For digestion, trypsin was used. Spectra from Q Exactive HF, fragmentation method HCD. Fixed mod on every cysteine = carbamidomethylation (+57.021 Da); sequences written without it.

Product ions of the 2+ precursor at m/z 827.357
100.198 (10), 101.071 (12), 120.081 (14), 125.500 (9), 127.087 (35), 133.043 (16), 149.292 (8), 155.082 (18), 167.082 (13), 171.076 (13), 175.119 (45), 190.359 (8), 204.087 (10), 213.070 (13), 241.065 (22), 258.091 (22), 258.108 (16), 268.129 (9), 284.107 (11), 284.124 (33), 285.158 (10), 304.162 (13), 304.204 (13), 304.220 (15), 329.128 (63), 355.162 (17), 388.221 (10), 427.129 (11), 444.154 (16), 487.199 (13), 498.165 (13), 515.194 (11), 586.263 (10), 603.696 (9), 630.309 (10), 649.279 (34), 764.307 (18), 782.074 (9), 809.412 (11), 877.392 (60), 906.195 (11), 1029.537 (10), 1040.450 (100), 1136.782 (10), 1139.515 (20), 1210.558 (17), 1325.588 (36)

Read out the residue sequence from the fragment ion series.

With m/z 827.357 and charge 2+, the precursor has a neutral mass of 1652.699 Da.

y ladder from the C-terminus, baseline water + proton = 19.018:
y1 175.119: +156.101 = R
y2 304.162: +129.043 = E
y 649.279: +345.117 = a stretch that the mass alone does not identify
y 764.307: +115.028 = D
y 877.392: +113.085 = L/I
y 1040.450: +163.058 = Y
y 1139.515: +99.065 = V
y 1210.558: +71.043 = A
y 1325.588: +115.030 = D
Intact peptide (MH+) less the final y ion: 328.12 = a stretch that the mass alone does not identify

b series, N-terminal residue first, counted from a proton (1.007):
b2 258.091: +257.084 = tentatively C(+57.02) + P, or E + Q, order unknown
b3 329.128: +71.037 = A
b4 444.154: +115.026 = D
b5 515.194: +71.040 = A

What the steps support is <gap 257.084>ADAVYLD<gap 345.117>ER; they leave the rest open. L is written for L/I.

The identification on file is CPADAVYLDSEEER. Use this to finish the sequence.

C(cam)P accounts for the 257.084 gap (calc. 257.083).
SEE accounts for the 345.117 gap (calc. 345.117).
Whole peptide: calculated 1652.699 Da, measured 1652.699.

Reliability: 0.99
Assigned peaks: 1040.45 is y8, 329.13 is b3, 877.39 is y7, 175.12 is y1, 1325.59 is y11, 649.28 is y5, 284.12 is internal-PAD, 258.09 is b2, 1139.52 is y9, 764.31 is y6, 1210.56 is y10, 355.16 is internal-PADA, 258.11 is internal-ADA, 444.15 is b4, 133.04 is a1, 304.16 is y2, 487.20 is a5, 515.19 is b5